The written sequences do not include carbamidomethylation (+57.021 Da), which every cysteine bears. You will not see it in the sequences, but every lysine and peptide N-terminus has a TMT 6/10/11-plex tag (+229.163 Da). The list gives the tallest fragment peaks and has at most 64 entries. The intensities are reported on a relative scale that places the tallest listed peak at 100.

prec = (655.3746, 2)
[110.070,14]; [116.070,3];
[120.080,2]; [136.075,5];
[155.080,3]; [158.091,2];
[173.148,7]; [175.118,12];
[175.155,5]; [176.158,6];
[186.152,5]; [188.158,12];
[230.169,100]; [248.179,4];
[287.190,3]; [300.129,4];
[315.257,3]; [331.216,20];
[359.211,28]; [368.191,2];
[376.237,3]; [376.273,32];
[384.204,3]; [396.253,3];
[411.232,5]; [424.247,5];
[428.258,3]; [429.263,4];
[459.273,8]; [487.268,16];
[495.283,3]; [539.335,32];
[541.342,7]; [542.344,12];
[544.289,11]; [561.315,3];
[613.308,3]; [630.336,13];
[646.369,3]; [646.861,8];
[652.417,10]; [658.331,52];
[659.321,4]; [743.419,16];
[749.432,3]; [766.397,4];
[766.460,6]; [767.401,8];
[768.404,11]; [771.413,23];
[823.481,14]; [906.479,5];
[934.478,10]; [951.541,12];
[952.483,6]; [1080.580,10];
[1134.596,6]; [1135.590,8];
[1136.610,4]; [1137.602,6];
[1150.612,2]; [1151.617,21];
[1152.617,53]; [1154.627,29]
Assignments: y1 (376.273) | y2 (539.335) | y3 (652.417) | y4 (766.460) | y5 (823.481) | y6 (951.541) | b1 (359.211) | b2 (487.268) | b3 (544.289) | b4 (658.331) | b5 (771.413) | b6 (934.478) | y4-NH3 (749.432) | a1 (331.216) | a2 (459.273) | a4 (630.336) | a5 (743.419) | a6 (906.479) | prec-H2O^2 (646.369) | prec-NH3^2 (646.861) | int(QGN) (300.129) | Y immonium (136.075) | intact tag (230.169)
Top candidate: EQGNIYK
Estimated confidence: high
Alternative assignments: none close
Modified residues: only the fixed ones | Mass error: -7.4 ppm | Share of listed intensity explained: 58% | Cleavages seen: 6 of 6 | Order not shown by the fragments: none

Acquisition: Proteins were proteolysed with trypsin. The data were collected using HCD fragmentation.